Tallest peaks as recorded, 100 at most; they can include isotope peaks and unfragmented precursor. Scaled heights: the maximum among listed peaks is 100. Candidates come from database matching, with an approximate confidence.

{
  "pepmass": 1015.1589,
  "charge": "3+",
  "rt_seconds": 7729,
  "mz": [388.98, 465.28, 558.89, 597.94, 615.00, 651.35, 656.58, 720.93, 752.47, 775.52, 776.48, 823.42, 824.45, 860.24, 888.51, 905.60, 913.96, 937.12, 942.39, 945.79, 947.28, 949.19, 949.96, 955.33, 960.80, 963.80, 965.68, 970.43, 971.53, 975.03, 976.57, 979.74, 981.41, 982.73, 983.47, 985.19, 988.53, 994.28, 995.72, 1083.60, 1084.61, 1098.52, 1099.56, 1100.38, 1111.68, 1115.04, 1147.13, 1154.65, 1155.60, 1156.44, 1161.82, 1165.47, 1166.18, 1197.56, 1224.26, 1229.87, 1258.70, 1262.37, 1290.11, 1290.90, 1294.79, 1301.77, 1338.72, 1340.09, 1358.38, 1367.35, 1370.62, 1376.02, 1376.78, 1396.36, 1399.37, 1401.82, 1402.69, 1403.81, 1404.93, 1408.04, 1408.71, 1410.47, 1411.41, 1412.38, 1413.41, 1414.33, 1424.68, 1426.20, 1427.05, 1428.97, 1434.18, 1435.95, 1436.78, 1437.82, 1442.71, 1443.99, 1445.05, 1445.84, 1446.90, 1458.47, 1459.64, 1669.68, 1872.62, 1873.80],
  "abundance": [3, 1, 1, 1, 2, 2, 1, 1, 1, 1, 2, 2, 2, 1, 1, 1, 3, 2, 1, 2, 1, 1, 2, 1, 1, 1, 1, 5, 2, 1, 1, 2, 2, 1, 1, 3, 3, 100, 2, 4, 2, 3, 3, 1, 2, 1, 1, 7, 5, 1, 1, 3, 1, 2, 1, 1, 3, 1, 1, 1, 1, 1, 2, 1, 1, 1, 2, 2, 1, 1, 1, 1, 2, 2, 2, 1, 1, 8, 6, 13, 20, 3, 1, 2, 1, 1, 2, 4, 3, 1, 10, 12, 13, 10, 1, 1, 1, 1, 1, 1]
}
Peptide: (+304.21)-C(+57.02)GETAFIAPQC(+57.02)EM(+15.99)IPIEWVC(+57.02)RR
Reliability: 90%
Modifications: a TMTpro tag on the N-terminus, carbamidomethylation on C1, carbamidomethylation on C11, oxidation on M13 and carbamidomethylation on C20 | Theoretical neutral mass: 3042.4509 Da | Precursor error: +1.3 ppm | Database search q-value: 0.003 | Taxon: Homo sapiens | Observed mass: 3042.455 Da | Order not fixed by the main ion series: C1-E3, T4-A5, P9-E17, W18-R22
Explained peaks: 388.98 = y5^2; 651.35 = b3; 823.42 = b5; 945.79 = y14^2; 970.43 = b6; 971.53 = b6 isotope; 1083.60 = b7; 1084.61 = b7 isotope; 1098.52 = y8-NH3; 1154.65 = b8; 1155.60 = b8 isotope

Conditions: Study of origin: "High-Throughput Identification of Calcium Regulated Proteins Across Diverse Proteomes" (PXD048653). The sample comes from Homo sapiens. Sample details: strain: HEK293T; material: cell lysate, soluble fraction after heating; treatment: thermal gradient 42-62 °C (PISA); fraction: 3. The digesting enzyme was trypsin. MS2 spectra: CID, acquired on Orbitrap Eclipse. Fragments were measured at unit resolution, so match them within 0.5 m/z.